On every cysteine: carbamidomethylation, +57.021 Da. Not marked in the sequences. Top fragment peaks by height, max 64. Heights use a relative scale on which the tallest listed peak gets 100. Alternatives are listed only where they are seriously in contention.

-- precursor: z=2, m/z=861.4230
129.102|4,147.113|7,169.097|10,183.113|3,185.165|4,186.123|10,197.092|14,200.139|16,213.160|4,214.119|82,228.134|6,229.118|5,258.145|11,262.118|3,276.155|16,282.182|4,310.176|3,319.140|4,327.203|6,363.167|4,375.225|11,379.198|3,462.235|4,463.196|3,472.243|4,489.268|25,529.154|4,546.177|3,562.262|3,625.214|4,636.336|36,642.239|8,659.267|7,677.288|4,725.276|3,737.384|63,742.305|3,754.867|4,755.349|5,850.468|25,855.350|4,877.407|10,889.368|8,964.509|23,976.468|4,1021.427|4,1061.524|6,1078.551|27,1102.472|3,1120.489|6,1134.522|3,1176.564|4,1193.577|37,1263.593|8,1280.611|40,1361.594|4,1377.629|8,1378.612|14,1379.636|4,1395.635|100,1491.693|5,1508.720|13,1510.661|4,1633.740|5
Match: VNLN(deam)SDNNLTFNVEK, probability 99%
Modifications: deamidation on N4
Chemical formula: C73H116N20O28
Calculated mass: 1720.8268 Da
Mass error: +2.7 ppm
Cleavages seen: 13 of 14
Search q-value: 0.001
Protein match: Chaperone protein ClpB (clpB, Q99VB5)
Position in protein: 852-866
Organism: Staphylococcus aureus
Residues the ladder does not order: V1-N2
Annotated peaks: 129.102 = y1-H2O, 147.113 = y1, 186.123 = a2, 197.092 = b2-NH3, 200.139 = int(NL-CO), 214.119 = b2, 228.134 = int(NL), 229.118 = int(LN(deam)), 258.145 = y2-H2O, 262.118 = int(FN), 276.155 = y2, 310.176 = b3-NH3, 327.203 = b3, 363.167 = int(TFN), 375.225 = y3, 462.235 = int(TFNV), 472.243 = y4-NH3, 489.268 = y4, 636.336 = y5, 737.384 = y6, 754.867 = y13 2+, 850.468 = y7, 855.350 = b8-NH3, 964.509 = y8, 1061.524 = y9-NH3, 1078.551 = y9, 1193.577 = y10, 1263.593 = y11-NH3, 1280.611 = y11, 1377.629 = y12-H2O, 1378.612 = y12-NH3, 1395.635 = y12, 1491.693 = y13-NH3, 1508.720 = y13

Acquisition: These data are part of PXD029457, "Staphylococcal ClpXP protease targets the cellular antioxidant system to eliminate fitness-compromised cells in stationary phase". The biological source of the sample is Staphylococcus aureus. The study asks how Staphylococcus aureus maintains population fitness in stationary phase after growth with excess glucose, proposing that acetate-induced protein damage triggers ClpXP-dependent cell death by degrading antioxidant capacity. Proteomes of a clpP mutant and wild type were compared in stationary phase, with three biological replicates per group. Proteins were digested with trypsin. The mass spectrometer used for acquisition was Orbitrap Fusion Lumos.